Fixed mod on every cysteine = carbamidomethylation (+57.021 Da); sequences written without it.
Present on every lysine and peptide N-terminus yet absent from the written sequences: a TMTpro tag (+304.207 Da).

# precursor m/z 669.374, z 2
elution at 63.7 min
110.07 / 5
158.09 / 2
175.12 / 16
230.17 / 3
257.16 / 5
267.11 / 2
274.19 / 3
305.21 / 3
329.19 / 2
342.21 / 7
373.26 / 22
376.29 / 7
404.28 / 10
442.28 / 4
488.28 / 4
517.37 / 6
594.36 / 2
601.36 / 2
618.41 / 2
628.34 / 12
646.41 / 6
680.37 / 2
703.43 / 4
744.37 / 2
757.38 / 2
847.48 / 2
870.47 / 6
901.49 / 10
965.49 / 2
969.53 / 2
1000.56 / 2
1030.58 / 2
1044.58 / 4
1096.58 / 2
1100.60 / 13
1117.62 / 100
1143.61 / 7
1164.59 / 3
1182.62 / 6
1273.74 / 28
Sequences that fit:
- VLEGM(ox)DVVR (almost certain, 99%)
PTMs: oxidation on M5 | Elemental formula: C51[13C]7H101N13[15N]2O18S | Theoretical neutral mass: 1336.7345 Da | Intensity explained: 38% | Bond coverage: 8 of 8 | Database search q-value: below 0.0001 | Source protein: Peptidyl-prolyl cis-trans isomerase B (Ppib, P24369) | Location: 172-180 | Species: Mus musculus | Neutral mass: 1336.733 Da
Explained peaks:
m/z 175.12: y1
m/z 274.19: y2
m/z 373.26: y3
m/z 488.28: y4
m/z 404.28: b1
m/z 517.37: b2
m/z 646.41: b3
m/z 703.43: b4
m/z 965.49: b6
m/z 158.09: y1-17
m/z 257.16: y2-17
m/z 628.34: y6-64
m/z 757.38: y7-64
m/z 870.47: y8-64
m/z 901.49: b6-64
m/z 1000.56: b7-64
m/z 376.29: a1
m/z 618.41: a3
m/z 305.21: intact tag

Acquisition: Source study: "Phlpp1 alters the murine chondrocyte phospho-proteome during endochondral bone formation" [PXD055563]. Sample from Mus musculus. Experimental condition: material: chondrocytes; extract: total protein (unenriched); fraction: 09. Digest: trypsin. Analysis was carried out on Orbitrap Fusion Lumos.